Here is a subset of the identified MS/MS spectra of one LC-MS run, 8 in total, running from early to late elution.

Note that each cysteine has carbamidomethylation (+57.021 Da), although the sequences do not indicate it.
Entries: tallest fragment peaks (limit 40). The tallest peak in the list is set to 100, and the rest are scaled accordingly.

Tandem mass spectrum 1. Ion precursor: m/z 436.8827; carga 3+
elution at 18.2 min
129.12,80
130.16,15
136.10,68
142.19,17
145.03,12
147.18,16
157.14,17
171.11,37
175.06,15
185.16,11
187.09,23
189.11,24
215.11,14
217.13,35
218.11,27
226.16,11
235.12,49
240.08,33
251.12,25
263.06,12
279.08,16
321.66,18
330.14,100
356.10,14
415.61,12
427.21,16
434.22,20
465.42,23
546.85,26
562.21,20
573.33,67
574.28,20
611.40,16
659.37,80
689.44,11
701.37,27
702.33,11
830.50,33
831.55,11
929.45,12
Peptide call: TDYVEKPEEAK, 0.99
Peaks accounted for: 129.12: y1-H2O, 136.10: imm Y, 147.18: y1, 189.11: a2, 217.13: b2, 415.61: y7(2+), 465.42: y8(2+), 573.33: y5, 574.28: y5 iso1, 701.37: y6, 702.33: y6 iso1, 830.50: y7, 831.55: y7 iso1, 929.45: y8

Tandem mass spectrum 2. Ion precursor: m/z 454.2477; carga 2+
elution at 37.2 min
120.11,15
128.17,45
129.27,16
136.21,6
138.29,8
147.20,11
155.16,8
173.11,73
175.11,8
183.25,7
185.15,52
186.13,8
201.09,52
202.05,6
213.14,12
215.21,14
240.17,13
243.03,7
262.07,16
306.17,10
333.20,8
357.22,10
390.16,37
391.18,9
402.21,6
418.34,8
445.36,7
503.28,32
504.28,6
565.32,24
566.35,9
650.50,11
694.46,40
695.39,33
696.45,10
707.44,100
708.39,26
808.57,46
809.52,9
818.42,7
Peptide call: VTGFLGADK, 0.99
Peaks accounted for: 120.11: imm F, 147.20: y1, 173.11: a2, 183.25: b2-H2O, 201.09: b2, 240.17: b3-H2O, 262.07: y2, 333.20: y3, 390.16: y4, 391.18: y4 iso1, 445.36: precursor-H2O(2+), 503.28: y5, 504.28: y5 iso1, 650.50: y6, 707.44: y7, 708.39: y7 iso1, 808.57: y8, 809.52: y8 iso1

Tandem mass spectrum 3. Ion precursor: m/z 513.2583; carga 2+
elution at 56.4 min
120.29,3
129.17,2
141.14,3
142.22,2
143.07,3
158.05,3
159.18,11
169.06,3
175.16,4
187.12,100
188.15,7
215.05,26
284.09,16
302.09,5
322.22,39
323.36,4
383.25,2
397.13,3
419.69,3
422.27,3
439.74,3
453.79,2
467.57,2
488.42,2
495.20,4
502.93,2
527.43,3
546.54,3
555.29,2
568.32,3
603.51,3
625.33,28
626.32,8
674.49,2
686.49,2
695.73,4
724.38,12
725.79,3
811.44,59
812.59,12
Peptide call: TLSVGMDFR, 0.99
Peaks accounted for: 158.05: y1-NH3, 175.16: y1, 187.12: a2, 215.05: b2, 284.09: b3-H2O, 302.09: b3, 322.22: y2, 383.25: b4-H2O, 568.32: y4, 625.33: y5, 626.32: y5 iso1, 686.49: b7-H2O, 724.38: y6, 811.44: y7, 812.59: y7 iso1

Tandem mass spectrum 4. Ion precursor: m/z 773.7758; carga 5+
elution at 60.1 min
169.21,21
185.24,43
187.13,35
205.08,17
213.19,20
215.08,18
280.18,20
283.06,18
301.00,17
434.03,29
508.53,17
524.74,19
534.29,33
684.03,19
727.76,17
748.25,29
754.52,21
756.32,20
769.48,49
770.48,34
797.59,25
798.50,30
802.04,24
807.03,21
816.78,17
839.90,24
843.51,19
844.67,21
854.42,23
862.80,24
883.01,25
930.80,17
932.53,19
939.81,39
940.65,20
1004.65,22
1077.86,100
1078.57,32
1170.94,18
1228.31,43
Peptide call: VINKADQPVTLTMDGQFENGLVQHVDGDQGHSASEK, 0.90
Peaks accounted for: 185.24: a2, 213.19: b2, 434.03: b8(2+) or y4, 508.53: y10(2+) or b5-H2O, 534.29: b10(2+), 684.03: y13(2+), 769.48: b7, 797.59: y15(2+), 843.51: y8, 862.80: y24(3+), 939.81: y18(2+), 1077.86: y20(2+)

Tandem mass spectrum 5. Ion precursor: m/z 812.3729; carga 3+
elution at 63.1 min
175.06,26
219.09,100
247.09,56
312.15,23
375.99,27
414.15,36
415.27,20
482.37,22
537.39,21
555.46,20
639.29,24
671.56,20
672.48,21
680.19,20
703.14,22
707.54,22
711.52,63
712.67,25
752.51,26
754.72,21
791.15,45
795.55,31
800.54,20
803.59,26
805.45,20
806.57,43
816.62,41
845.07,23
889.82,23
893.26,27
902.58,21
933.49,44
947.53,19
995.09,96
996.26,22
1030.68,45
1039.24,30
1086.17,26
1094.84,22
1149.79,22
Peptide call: M[Oxidation]VEAPIFHCNGDDPEAVTFAAK, 0.90
Peaks accounted for: 219.09: a2, 247.09: b2, 375.99: b3, 537.39: y5, 639.29: b6-H2O, 707.54: y7, 800.54: b14(2+), 806.57: precursor-H2O(3+), 816.62: y15(2+), 889.82: y16(2+), 933.49: y9, 995.09: y18(2+), 1030.68: y19(2+), 1086.17: y20-H2O(2+), 1094.84: y20(2+)

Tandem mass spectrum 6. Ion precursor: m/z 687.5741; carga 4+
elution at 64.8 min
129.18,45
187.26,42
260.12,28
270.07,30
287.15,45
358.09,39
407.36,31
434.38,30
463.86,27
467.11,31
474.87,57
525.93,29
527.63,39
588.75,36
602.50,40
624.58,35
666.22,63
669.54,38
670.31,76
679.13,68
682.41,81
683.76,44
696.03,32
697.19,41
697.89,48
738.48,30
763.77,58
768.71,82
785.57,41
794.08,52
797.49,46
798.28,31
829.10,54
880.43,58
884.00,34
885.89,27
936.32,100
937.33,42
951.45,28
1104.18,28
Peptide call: ASQASPDGYTIMMGHMGTHGAAPALFK, 0.90
Peaks accounted for: 129.18: y1-H2O, 270.07: b3-NH3, 287.15: b3, 358.09: b4, 407.36: y3, 624.58: y18(3+), 669.54: y13(2+), 697.89: y14(2+) or y20(3+), 763.77: y15(2+), 768.71: y22(3+), 797.49: y23(3+), 829.10: y16(2+), 885.89: y17(2+), 936.32: y18(2+)

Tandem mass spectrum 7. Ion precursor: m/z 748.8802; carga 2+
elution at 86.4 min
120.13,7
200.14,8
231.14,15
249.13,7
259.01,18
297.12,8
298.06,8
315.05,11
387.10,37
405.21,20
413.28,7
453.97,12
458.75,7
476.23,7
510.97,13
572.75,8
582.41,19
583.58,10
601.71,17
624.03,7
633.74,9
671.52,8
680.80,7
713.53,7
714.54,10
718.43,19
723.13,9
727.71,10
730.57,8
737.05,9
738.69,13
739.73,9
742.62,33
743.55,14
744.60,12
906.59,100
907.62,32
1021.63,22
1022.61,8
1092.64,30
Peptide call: EFQADPAGVFIFR, 0.90
Peaks accounted for: 120.13: imm F, 249.13: a2, 387.10: b3-H2O, 405.21: b3, 453.97: y8(2+), 476.23: b4, 582.41: y4, 671.52: b6-NH3, 738.69: y6, 906.59: y8, 907.62: y8 iso1, 1021.63: y9, 1022.61: y9 iso1, 1092.64: y10

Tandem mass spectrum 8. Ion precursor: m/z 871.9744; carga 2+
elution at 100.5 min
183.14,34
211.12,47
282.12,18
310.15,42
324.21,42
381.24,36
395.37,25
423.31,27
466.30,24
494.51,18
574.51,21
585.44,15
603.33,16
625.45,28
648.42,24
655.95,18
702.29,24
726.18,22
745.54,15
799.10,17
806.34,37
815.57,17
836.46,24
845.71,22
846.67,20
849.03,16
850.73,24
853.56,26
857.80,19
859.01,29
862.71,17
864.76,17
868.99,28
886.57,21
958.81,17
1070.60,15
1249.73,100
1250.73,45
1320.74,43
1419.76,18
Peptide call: LPIVAPEYDWASLIR, 0.90
Peaks accounted for: 183.14: a2, 211.12: b2, 324.21: b3, 395.37: a4, 423.31: b4, 466.30: a5, 494.51: b5, 625.45: y10(2+), 745.54: y6, 815.57: y14(2+), 1249.73: y10, 1250.73: y10 iso1, 1320.74: y11, 1419.76: y12

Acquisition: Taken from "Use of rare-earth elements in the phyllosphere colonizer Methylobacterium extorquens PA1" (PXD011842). Species sampled: Methylorubrum extorquens PA1. Peptides were generated by digestion with trypsin. The measurements used Orbitrap Fusion as the mass spectrometer and HCD for fragmentation. Fragments were measured at unit resolution, so match them within 0.5 m/z.